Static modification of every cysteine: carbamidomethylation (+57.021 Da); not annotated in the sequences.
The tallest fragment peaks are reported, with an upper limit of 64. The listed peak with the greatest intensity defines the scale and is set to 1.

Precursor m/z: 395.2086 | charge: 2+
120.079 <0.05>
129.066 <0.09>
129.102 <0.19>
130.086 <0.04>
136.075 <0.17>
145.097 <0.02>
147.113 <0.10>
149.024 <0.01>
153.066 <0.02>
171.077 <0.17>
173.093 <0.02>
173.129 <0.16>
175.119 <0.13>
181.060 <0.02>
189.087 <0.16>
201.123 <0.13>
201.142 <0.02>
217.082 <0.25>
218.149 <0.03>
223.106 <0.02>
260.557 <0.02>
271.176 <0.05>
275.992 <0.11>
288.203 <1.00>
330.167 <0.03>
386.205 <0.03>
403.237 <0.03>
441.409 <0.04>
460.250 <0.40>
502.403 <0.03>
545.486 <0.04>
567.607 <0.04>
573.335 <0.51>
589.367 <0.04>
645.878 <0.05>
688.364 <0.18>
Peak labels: y1 +R (175.119), y2 +L (288.203), y4 +GD (460.250), y5 +L (573.335), y6 +D (688.364), b2 +TD (217.082), b3 +L (330.167), y2-NH3 (271.176), a2 (189.087), parent-H2O^2+ (386.205)
First choice: TDLGDLR
Match confidence: secure
Molecular formula: C32H56N10O13
Theoretical neutral mass: 788.4028 Da
Matched intensity: 62%
Backbone bonds with an ion: 5 of 6
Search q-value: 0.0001
Taxon: Plasmodium falciparum
Order not fixed by the main ion series: G4-D5

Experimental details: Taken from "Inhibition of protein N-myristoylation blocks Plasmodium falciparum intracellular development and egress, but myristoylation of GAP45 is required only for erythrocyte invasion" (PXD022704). The sample was taken from Plasmodium falciparum 3D7. The sample: strain: 3D7; material: schizont-stage parasites (saponin-lysed infected erythrocytes); treatment: vehicle (DMSO); time: 11 hours labelling, 34 to 45 hours post-invasion; medium: RPMI 1640 with Albumax II; extract: YnMyr-labelled proteins, neutravidin enriched. Peptides were generated by digestion with trypsin. Which instrument? Q Exactive.